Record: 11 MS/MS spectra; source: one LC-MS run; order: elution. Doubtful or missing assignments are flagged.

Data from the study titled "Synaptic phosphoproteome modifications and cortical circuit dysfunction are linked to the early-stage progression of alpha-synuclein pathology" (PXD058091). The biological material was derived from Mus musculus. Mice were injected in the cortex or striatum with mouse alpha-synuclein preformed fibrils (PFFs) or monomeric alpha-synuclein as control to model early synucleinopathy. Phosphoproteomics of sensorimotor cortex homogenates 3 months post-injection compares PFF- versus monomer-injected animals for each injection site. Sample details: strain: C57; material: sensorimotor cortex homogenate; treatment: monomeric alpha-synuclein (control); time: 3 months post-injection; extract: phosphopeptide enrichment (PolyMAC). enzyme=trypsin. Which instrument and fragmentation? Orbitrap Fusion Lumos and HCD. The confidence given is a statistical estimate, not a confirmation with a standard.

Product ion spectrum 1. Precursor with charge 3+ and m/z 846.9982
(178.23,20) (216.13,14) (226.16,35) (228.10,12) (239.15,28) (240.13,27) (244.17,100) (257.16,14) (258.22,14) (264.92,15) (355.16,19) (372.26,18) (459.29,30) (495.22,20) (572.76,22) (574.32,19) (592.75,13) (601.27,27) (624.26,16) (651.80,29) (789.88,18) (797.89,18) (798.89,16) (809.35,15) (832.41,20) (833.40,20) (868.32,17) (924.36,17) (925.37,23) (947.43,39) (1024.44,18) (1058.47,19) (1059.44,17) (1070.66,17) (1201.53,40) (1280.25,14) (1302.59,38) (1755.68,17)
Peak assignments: 244.17: y2 +PK, 372.26: y3 +K, 459.29: y4 +S, 574.32: y5 +D, 832.41: y7 +EE, 947.43: y8 +D, 257.16: b2 +QK, 226.16: y2-H2O, 1058.47: y9-NH3, 572.76: y10-H3PO4^2, 1201.53: y11-H3PO4, 601.27: y11-H3PO4^2, 1302.59: y12-H3PO4, 651.80: y12-H3PO4^2, 239.15: b2-H2O, 240.13: b2-NH3, 216.13: internal SK
Peptide call: QKS(ph)DAEEDGVTGS(ph)QDEEDSKPK
Certainty: secure, 98%
Mods: phosphorylation on S3 and phosphorylation on S13
Protein: Calnexin (Canx, P35564)

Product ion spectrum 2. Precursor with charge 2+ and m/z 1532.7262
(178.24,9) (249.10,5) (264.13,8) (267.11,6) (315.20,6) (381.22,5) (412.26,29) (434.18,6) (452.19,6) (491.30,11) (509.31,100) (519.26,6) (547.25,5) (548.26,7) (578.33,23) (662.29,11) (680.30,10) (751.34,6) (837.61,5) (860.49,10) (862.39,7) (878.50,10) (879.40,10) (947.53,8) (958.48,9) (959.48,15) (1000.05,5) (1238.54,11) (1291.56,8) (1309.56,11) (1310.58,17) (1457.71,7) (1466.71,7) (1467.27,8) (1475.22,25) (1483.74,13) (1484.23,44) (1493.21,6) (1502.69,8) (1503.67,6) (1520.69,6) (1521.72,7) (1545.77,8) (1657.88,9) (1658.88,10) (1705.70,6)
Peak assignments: 315.20: y3 +PAK, 412.26: y4 +P, 509.31: y5 +P, 958.48: y9, 267.11: b2 +EH, 452.19: b4 +AN, 680.30: b6 +ID, 751.34: b7 +A, 879.40: b8 +Q, 1238.54: b12, 1520.69: b15 +APN, 578.33: y6-H3PO4, 947.53: y10-H3PO4, 249.10: b2-H2O, 434.18: b4-H2O, 662.29: b6-H2O, 1291.56: b13-H2O, 1483.74: precursor-H3PO4^2
Peptide call: EHANIDAQSGSQAPNPSTTISPGKS(ph)PPPAK
Certainty: probable, 90%
Mods: phosphorylation on S25
Protein: NAD-dependent protein deacetylase sirtuin-2 (Sirt2, Q8VDQ8)

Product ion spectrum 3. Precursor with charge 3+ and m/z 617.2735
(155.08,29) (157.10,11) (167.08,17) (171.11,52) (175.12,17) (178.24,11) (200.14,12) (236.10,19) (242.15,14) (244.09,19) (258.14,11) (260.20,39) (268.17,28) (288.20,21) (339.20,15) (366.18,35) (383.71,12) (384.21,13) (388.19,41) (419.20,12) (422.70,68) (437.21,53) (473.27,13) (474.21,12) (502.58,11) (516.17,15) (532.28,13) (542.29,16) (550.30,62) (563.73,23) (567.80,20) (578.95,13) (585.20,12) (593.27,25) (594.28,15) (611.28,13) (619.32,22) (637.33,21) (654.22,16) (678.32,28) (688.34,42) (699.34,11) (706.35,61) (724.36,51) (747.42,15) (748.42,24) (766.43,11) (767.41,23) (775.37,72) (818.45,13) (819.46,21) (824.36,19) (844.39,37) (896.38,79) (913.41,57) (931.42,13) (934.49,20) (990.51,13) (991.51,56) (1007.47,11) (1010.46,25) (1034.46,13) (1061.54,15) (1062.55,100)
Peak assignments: 260.20: y2 +IK, 678.32: y5 +C(cam)EE, 775.37: y6 +P, 388.19: y6^2, 563.73: y9^2 +PSS(ph), 366.18: b3 +LDH, 437.21: b4 +A, 550.30: b5 +L, 637.33: b6 +S, 724.36: b7 +S, 844.39: y7-H3PO4, 422.70: y7-H3PO4^2, 931.42: y8-H3PO4, 419.20: b4-H2O, 619.32: b6-H2O, 706.35: b7-H2O, 611.28: precursor-H2O^3, 516.17: internal PC(cam)EE
Peptide call: LDHALSSPSS(ph)PC(cam)EEIK
Certainty: probable, 95%
Mods: phosphorylation on S10 and carbamidomethylation on C12
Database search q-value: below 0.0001
Protein: Phytanoyl-CoA hydroxylase-interacting protein-like (Phyhipl, Q8BGT8)

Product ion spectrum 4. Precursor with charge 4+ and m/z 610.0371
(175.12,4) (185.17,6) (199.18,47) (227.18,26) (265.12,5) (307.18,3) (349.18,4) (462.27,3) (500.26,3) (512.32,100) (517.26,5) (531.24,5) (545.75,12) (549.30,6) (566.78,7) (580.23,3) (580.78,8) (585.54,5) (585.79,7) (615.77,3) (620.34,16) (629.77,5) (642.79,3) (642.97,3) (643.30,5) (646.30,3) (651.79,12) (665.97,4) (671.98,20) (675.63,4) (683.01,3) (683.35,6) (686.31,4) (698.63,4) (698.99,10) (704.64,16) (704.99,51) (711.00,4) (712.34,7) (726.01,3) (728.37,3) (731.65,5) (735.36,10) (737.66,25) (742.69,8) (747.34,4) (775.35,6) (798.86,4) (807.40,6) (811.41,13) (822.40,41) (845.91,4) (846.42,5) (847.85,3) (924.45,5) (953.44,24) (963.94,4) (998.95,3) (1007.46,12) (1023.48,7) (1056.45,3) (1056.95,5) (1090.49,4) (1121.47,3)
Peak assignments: 175.12: y1 +R, 349.18: y3 +SS, 462.27: y4 +I, 549.30: y5 +S, 620.34: y6 +A, 735.36: y7 +D, 822.40: y8 +S, 953.44: y9 +M, 1090.49: y10 +H, 545.75: y10^2, 651.79: y12^2 +PD, 847.85: y15^2 +PQS(ph), 675.63: y18^3 +SSR, 1056.45: y19^2 +S, 704.64: y19^3, 737.66: y20^3 +V, 775.35: y21^3 +L, 227.18: b2 +IL, 642.79: y12-H2O^2, 686.31: y13-H3PO4^2, 798.86: y15-H3PO4^2, 963.94: y18-H3PO4^2, 1007.46: y19-H3PO4^2, 199.18: a2, 585.54: precursor-H3PO4^4, 585.79: precursor-H3PO4^4+i, 1056.95: y19^2+i
Peptide call: ILVSSSRPQS(ph)PDHMSDASISSR
Certainty: secure, 98%
Mods: phosphorylation on S10
Protein: Capping protein inhibiting regulator of actin like (Cracdl, E9Q3M9)

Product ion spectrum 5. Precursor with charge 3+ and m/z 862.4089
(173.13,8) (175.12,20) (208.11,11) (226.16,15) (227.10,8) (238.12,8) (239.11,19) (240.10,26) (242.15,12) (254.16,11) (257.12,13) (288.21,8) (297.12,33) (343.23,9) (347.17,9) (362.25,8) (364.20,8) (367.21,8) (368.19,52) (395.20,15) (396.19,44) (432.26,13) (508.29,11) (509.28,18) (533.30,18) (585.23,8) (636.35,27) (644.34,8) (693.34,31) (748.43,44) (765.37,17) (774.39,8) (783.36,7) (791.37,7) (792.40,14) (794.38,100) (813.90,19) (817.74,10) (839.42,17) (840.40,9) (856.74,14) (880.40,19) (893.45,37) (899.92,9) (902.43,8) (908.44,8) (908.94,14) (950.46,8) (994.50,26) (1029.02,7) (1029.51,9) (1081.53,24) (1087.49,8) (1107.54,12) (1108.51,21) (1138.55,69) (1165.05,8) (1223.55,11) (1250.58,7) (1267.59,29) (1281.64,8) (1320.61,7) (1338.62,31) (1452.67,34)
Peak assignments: 175.12: y1 +R, 288.21: y2 +I, 432.26: y4 +GS, 533.30: y5 +T, 693.34: y6 +C(cam), 347.17: y6^2, 794.38: y7 +T, 893.45: y8 +V, 994.50: y9 +T, 1081.53: y10 +S, 1138.55: y11 +G, 1267.59: y12 +E, 1338.62: y13 +A, 1452.67: y14 +N, 839.42: y16^2 +PK, 1165.05: y22^2, 257.12: b2 +QQ, 1250.58: y12-NH3, 239.11: b2-H2O, 240.10: b2-NH3, 297.12: b3-NH3, 395.20: b4-H2O, 396.19: b4-NH3, 508.29: b5-H2O, 509.28: b5-NH3, 636.35: b6-H2O, 226.16: internal PK, 242.15: internal LQ
Peptide call: QQGVLQSS(ph)PKNAEGSTVTC(cam)TGSIR
Certainty: favoured, 80%
Could also be: QQGVLQS(ph)SPKNAEGSTVTC(cam)TGSIR [outside chance, 20%]
Protein: Phospholipid phosphatase-related protein type 4 (Plppr4, Q7TME0)

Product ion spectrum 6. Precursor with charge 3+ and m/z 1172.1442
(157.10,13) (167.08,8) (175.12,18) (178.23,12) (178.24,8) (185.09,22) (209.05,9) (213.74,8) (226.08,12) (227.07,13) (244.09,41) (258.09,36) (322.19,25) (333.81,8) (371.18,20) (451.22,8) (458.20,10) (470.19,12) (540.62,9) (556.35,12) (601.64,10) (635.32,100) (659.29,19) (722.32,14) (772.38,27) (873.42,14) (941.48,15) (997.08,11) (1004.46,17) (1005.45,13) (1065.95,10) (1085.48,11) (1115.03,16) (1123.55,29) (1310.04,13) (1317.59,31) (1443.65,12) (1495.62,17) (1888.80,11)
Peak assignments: 175.12: y1 +R, 322.19: y2 +F, 635.32: y5 +PSE, 772.38: y6 +H, 873.42: y7 +T, 1004.46: y8 +M, 1317.59: y11 +PSE, 659.29: y11^2, 244.09: b2 +DQ, 1443.65: y13-H3PO4, 722.32: y13-H3PO4^2, 1310.04: y25-H3PO4^2, 226.08: b2-H2O, 227.07: b2-NH3, 157.10: internal GV, 167.08: internal PS-H2O, 185.09: internal PS, 258.09: internal PC(cam), 371.18: internal PC(cam)L, 458.20: internal SPC(cam)L
Peptide call: DQPSPC(cam)LSSAEDSGVEEGQGS(ph)PSEMTHPSEFR
Certainty: probable, 90%
Mods: carbamidomethylation on C6 and phosphorylation on S21
Protein: Pleckstrin homology domain-containing family M member 2 (Plekhm2, Q80TQ5)

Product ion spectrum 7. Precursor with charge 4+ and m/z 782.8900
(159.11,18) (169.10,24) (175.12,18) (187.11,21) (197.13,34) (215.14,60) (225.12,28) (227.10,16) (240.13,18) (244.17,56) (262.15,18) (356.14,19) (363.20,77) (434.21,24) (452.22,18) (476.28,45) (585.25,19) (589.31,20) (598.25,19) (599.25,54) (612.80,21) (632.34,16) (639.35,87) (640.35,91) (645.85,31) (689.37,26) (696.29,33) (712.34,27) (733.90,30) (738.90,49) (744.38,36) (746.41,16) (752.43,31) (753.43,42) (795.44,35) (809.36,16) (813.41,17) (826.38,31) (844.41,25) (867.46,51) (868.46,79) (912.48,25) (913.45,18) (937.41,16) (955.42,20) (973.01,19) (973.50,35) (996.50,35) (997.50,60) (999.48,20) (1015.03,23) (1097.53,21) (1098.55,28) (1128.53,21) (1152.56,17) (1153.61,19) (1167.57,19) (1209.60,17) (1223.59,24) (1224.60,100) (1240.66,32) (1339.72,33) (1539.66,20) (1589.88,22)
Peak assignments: 244.17: y2 +PK, 599.25: y5 +STS(ph), 712.34: y6 +I, 826.38: y7 +N, 955.42: y8 +E, 1539.66: y13, 1152.56: y20^2, 187.11: b2 +VS, 912.48: b9, 1240.66: b12 +SQL, 1339.72: b13 +V, 738.90: b14^2 +H, 1589.88: b15 +I, 795.44: b15^2, 973.01: b18^2 +PEE, 937.41: y8-H2O, 169.10: b2-H2O, 1015.03: b19-NH3^2, 159.11: a2, 356.14: internal PEE, 585.25: internal PEETQ, 973.50: b18^2+i
Peptide call: VSIQSRPGSSQLVHIPEETQENISTS(ph)PK
Certainty: favoured, 80%
Could also be: VSIQSRPGSSQLVHIPEETQENIS(ph)TSPK [outside chance, 5%]; other [outside chance, 15%]
Protein: Phospholipid phosphatase-related protein type 4 (Plppr4, Q7TME0)

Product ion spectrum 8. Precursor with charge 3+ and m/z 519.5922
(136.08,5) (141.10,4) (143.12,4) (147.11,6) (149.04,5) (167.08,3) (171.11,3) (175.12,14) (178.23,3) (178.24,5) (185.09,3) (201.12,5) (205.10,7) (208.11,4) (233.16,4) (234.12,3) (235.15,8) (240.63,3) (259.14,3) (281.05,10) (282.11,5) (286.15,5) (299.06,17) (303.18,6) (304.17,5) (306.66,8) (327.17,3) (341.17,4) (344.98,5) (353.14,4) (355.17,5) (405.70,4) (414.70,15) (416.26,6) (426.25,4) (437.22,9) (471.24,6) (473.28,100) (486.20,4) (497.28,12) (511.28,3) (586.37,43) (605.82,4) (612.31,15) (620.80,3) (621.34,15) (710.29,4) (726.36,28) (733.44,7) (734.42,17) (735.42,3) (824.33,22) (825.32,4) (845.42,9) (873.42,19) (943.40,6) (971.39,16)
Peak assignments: 175.12: y1 +R, 303.18: y2 +Q, 416.26: y3 +I, 473.28: y4 +G, 586.37: y5 +I, 733.44: y6 +F, 710.29: b6, 824.33: b7 +N, 971.39: b8 +F, 486.20: b8^2, 286.15: y2-NH3, 426.25: b4-H3PO4, 497.28: b5-H3PO4, 612.31: b6-H3PO4, 306.66: b6-H3PO4^2, 726.36: b7-H3PO4, 873.42: b8-H3PO4, 437.22: b8-H3PO4^2, 943.40: a8, 143.12: internal IG-CO, 171.11: internal IG, 201.12: internal SL
Peptide call: RSLS(ph)ADNFIGIQR
Certainty: uncertain, 60%
Could also be: RS(ph)LSADNFIGIQR [uncertain, 40%]
Protein: Cyclin-Y-like protein 1 (Ccnyl1, D3YUJ3)

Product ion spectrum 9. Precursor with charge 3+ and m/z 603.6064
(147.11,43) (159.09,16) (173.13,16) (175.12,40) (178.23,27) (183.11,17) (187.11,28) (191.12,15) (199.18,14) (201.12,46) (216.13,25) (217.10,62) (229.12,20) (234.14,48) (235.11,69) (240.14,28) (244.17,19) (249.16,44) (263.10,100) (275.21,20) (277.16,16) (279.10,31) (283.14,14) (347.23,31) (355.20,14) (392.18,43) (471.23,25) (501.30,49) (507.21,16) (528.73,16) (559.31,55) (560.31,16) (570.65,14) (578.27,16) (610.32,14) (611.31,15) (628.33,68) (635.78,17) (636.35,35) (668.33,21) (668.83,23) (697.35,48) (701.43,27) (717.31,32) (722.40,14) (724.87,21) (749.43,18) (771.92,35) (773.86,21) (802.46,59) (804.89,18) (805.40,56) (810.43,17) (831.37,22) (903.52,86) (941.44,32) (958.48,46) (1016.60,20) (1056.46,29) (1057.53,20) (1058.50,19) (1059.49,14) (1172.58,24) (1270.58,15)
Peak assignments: 147.11: y1 +K, 234.14: y2 +S, 347.23: y3 +L, 559.31: y5 +PD, 941.44: y8 +SKS(ph), 471.23: y8^2, 1056.46: y9 +D, 528.73: y9^2, 578.27: y10^2 +V, 635.78: y11^2 +D, 717.31: y12^2 +Y, 773.86: y13^2 +L, 831.37: y14^2 +D, 263.10: b2 +FD, 216.13: y2-H2O, 628.33: y6-H3PO4, 958.48: y9-H3PO4, 1172.58: y11-H3PO4, 668.33: y12-H3PO4^2, 724.87: y13-H3PO4^2, 235.11: a2, 173.13: internal LS-CO, 183.11: internal LS-H2O, 201.12: internal LS, 229.12: internal DL, 249.16: internal LY-CO, 277.16: internal LY, 279.10: internal YD, 392.18: internal DLY, 507.21: internal DLYD, 668.83: y12-H3PO4^2+i
Peptide call: FDLYDVDSKS(ph)PDLSK
Certainty: probable, 95%
Mods: phosphorylation on S10
Protein: Copine-5 (Cpne5, Q8JZW4)

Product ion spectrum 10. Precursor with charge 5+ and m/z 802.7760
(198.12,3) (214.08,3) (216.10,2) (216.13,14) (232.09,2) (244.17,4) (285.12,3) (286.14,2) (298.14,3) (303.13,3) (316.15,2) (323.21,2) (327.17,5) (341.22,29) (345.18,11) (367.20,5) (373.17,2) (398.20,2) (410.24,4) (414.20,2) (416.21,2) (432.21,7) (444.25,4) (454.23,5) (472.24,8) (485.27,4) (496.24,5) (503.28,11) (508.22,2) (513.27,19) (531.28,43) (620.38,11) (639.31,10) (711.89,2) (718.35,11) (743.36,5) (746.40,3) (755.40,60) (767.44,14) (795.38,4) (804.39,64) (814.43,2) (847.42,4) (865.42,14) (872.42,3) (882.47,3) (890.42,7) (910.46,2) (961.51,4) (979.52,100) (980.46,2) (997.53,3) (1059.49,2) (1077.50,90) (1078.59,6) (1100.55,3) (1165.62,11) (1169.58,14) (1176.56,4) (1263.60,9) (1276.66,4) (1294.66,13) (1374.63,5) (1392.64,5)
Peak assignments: 814.43: y8, 232.09: b3 +SGS, 303.13: b4 +A, 416.21: b5 +L, 513.27: y10-NH3^2, 214.08: b3-H2O, 285.12: b4-H2O, 398.20: b5-H2O
Peptide call: SGSALLQSQSSTEDPKDEPTELKQDS(ph)EDLATHSSALK
Certainty: outside chance, 10%
Could also be: SGSALLQS(ph)QSSTEDPKDEPTELKQDSEDLATHSSALK [outside chance, 10%]; SGSALLQSQS(ph)STEDPKDEPTELKQDSEDLATHSSALK [outside chance, 10%]; SGSALLQSQSS(ph)TEDPKDEPTELKQDSEDLATHSSALK [outside chance, 10%]; other [uncertain, 60%]

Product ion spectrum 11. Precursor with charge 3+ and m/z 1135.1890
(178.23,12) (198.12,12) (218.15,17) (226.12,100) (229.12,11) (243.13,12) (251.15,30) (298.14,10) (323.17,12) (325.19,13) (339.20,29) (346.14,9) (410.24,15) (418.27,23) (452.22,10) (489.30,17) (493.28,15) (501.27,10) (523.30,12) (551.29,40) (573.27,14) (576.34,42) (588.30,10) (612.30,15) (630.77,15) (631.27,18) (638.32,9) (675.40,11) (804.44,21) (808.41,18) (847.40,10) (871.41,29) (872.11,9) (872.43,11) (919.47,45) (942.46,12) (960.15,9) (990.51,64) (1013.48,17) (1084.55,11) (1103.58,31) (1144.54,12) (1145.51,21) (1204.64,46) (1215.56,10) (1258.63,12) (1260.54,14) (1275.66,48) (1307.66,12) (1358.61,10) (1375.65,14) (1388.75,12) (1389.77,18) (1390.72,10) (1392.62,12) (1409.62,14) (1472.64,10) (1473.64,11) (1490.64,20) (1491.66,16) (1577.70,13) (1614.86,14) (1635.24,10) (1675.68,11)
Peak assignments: 218.15: y2 +AK, 418.27: y4 +SL, 489.30: y5 +A, 576.34: y6 +S, 675.40: y7 +V, 804.44: y8 +E, 919.47: y9 +D, 990.51: y10 +A, 1103.58: y11 +L, 1204.64: y12 +T, 1275.66: y13 +A, 1388.75: y14 +L, 251.15: b2 +HL, 452.22: b4 +SN, 551.29: b5 +V, 638.32: b6 +S, 1258.63: y13-NH3, 808.41: b8-H3PO4, 1145.51: b11-H3PO4, 1260.54: b12-H3PO4, 630.77: b12-H3PO4^2, 1490.64: b14-H3PO4, 198.12: internal PQ-CO, 226.12: internal PQ, 229.12: internal ID, 339.20: internal PQL, 346.14: internal DMV, 410.24: internal PQLA, 631.27: b12-H3PO4^2+i, 1389.77: y14+i
Peptide call: HLSNVSS(ph)TGS(ph)IDMVDSPQLATLADEVSASLAK
Certainty: uncertain, 45%
Could also be: HLSNVSST(ph)GS(ph)IDMVDSPQLATLADEVSASLAK [outside chance, 20%]; HLSNVS(ph)STGS(ph)IDMVDSPQLATLADEVSASLAK [outside chance, 10%]; HLSNVSS(ph)T(ph)GSIDMVDSPQLATLADEVSASLAK [outside chance, 10%]; other [outside chance, 15%]
Protein: Microtubule-associated protein tau (Mapt, P10637)